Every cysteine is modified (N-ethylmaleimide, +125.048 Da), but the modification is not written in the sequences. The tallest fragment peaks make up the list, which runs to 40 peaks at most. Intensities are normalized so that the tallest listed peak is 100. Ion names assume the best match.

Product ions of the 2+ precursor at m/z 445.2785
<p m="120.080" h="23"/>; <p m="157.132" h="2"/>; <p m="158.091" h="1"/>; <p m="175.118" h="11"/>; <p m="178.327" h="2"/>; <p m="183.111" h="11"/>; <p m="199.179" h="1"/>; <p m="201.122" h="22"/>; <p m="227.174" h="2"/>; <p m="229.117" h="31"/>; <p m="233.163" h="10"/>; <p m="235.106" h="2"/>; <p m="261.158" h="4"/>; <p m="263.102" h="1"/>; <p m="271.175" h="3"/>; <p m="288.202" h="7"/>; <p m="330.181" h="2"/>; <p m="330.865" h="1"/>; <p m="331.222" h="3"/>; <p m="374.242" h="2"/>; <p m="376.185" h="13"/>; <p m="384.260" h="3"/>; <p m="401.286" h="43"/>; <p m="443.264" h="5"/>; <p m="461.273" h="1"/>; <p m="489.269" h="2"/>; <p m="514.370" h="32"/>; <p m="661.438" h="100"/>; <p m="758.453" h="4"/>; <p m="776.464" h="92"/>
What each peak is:
175.118 → y1 +R
288.202 → y2 +L
401.286 → y3 +I
514.370 → y4 +I
661.438 → y5 +F
331.222 → y5^2
776.464 → y6 +D
229.117 → b2 +ID
376.185 → b3 +F
489.269 → b4 +I
158.091 → y1-NH3
271.175 → y2-NH3
384.260 → y3-NH3
758.453 → y6-H2O
201.122 → a2
461.273 → a4
199.179 → internal II-CO
227.174 → internal II
233.163 → internal FI-CO
235.106 → internal DF-CO
261.158 → internal FI
263.102 → internal DF
374.242 → internal FII
120.080 → F immonium
Peptide call: IDFIILR
Certainty: 0.99
PTMs: none; Error: -0.9 ppm; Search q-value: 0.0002; Residues whose order the peaks leave open: none

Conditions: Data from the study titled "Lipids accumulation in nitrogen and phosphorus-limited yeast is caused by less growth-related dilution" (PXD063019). The study's record names Yarrowia lipolytica and Rhodotorula toruloides. Sample conditions: strain: IFO0880; material: cells; method: label-free data-dependent acquisition, Orbitrap Fusion Lumos. For digestion, trypsin was used. Note that fragmentation was by HCD.